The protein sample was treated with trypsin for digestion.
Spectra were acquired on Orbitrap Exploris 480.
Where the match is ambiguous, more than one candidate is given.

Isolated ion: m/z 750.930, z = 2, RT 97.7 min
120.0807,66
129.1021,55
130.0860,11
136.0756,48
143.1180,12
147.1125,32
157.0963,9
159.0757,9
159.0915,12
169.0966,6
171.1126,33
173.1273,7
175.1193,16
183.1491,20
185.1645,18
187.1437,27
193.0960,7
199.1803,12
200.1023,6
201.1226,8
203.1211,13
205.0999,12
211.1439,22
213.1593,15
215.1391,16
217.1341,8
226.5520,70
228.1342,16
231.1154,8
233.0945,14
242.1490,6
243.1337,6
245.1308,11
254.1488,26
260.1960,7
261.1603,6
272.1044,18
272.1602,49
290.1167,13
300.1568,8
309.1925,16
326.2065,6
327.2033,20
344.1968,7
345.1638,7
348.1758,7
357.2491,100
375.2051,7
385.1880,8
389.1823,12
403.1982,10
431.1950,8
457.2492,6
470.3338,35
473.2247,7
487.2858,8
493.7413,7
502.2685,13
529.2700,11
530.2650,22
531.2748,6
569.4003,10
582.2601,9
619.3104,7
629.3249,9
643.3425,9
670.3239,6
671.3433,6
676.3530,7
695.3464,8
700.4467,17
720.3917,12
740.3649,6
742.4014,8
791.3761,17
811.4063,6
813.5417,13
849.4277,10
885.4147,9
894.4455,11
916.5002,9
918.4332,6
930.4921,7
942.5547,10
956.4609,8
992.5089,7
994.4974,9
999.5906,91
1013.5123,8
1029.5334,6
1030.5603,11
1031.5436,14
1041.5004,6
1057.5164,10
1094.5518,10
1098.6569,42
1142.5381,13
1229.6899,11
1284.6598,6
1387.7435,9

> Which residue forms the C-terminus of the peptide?
Lysine, symbol K.

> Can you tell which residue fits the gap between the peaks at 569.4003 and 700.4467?
Spacing 131.0464 -> methionine (M), residue mass 131.0405.

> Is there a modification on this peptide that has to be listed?
No, none.

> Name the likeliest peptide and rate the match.
IGTMVGELMVLPLK
Estimated probability: 0.99
Other contenders: none

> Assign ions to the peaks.
y1-H2O 129.1021, y1-NH3 130.0860, a2 143.1180, y1 147.1125, b2 171.1126, b3-H2O 254.1488, y2 260.1960, int GTM-H2O 272.1044, b3 272.1602, int GTM 290.1167, int GEL 300.1568, int LMV 344.1968, y3 357.2491, a4 375.2051, b4-H2O 385.1880, int GTMV 389.1823, b4 403.1982, int GELM 431.1950, y4 470.3338, b5 502.2685, y5 569.4003, b7-H2O 670.3239, y6 700.4467, y9 999.5906, b10-H2O 1013.5123, y10 1098.6569, y11 1229.6899

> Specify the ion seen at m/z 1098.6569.
That peak, m/z 1098.6569, is y10: the last 10 residues (VGELMVLPLK), charge 1+.

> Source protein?
Redox-sensing transcriptional repressor Rex (rex, H9UBT4), residues 128 to 141.

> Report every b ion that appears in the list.
b2, b3, b4 and b5.